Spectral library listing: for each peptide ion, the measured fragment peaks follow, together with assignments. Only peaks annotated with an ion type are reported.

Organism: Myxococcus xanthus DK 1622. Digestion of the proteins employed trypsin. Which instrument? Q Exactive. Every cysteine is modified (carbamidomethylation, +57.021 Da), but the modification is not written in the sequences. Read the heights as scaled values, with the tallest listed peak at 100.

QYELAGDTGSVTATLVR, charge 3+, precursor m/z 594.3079
136.0757[20] [immonium Y]
175.1191[35] [y1]
183.1131[6] [internal VT-H2O]
201.1237[10] [internal VT]
215.1396[6] [internal TL]
264.1350[11] [a2]
274.1870[9] [y2]
275.1026[10] [b2-NH3]
387.2702[11] [y3]
403.1604[5] [b3-H2O]
404.1440[12] [b3-NH3]
421.1728[10] [b3]
488.3194[35] [y4]
516.2443[7] [b4-H2O]
517.2332[10] [b4-NH3]
559.3580[49] [y5]
587.2843[7] [b5-H2O]
588.2703[7] [b5-NH3]
605.2948[9] [b5]
642.3923[6] [y6-H2O]
660.4038[100] [y6]
759.3275[6] [b7-H2O]
759.4702[16] [y7]
777.3400[8] [b7]
846.5150[11] [y8]
885.5209[9] [y9-H2O]
903.5148[9] [y9]
1004.4329[6] [b10-H2O]
Estimated probability: 0.99

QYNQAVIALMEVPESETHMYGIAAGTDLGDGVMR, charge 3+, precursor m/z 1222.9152
264.1346[19] [a2]
275.1014[9] [b2-NH3]
292.1294[13] [b2]
314.1455[16] [internal NQA]
388.1613[7] [b3-H2O]
389.1450[15] [b3-NH3]
406.1721[23] [b3]
413.2124[10] [internal NQAV]
445.2099[12] [internal ALME]
462.2497[100] [y4]
477.2088[7] [internal YNQA]
516.2199[10] [b4-H2O]
517.2050[30] [b4-NH3]
534.2296[9] [b4]
577.2784[14] [y5]
587.2596[12] [b5-H2O]
588.2419[65] [b5-NH3]
605.2686[16] [b5]
634.2979[8] [y6]
686.3290[8] [b6-H2O]
687.3107[29] [b6-NH3]
704.3359[16] [b6]
747.3828[32] [y7]
800.3940[15] [b7-NH3]
817.4188[6] [b7]
871.4345[13] [b8-NH3]
888.4576[8] [b8]
1020.4815[19] [y10]
1091.5192[19] [y11]
1154.0227[26] [y22 2+]
1154.5255[57] [y22 2+ isotope]
1162.5513[28] [y12]
1203.5480[9] [y23 2+]
1204.0601[16] [y23 2+ isotope]
1217.2452[7] [precursor-NH3 3+]
1332.6611[21] [y14]
1495.7238[23] [y15]
1626.7761[12] [y16]
1627.7725[15] [y16 isotope]
1763.8303[10] [y17]
2307.0483[19] [y22]
2308.0469[35] [y22 isotope]
Estimated probability: 0.99

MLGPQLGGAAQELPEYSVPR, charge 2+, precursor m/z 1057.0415
155.0821[4] [internal GP]
175.1186[8] [y1]
217.1369[7] [a2]
226.1184[25] [internal PQ]
255.1455[7] [y2-NH3]
272.1715[35] [y2]
283.1400[25] [internal GPQ]
302.1534[5] [b3]
339.2023[9] [internal PQL]
371.2411[7] [y3]
396.2249[17] [internal LGPQ]
453.2466[5] [internal PQLGG]
458.2717[12] [y4]
510.2395[10] [b5-NH3]
527.2685[8] [b5]
612.3542[12] [a6]
621.3340[14] [y5]
623.3243[6] [b6-NH3]
640.3487[13] [b6]
825.4238[5] [b9]
847.4299[86] [y7]
906.4657[12] [y17 2+]
934.9768[7] [y18 2+]
960.5126[22] [y8]
1089.5522[20] [y9]
1153.5651[6] [b12]
1200.5938[6] [y10-NH3]
1217.6155[21] [y10]
1266.6464[6] [b13]
1288.6534[35] [y11]
1359.6859[13] [y12]
1416.7081[29] [y13]
1473.7346[100] [y14]
1586.8179[32] [y15]
1868.9429[4] [y18]
Estimated probability: 0.99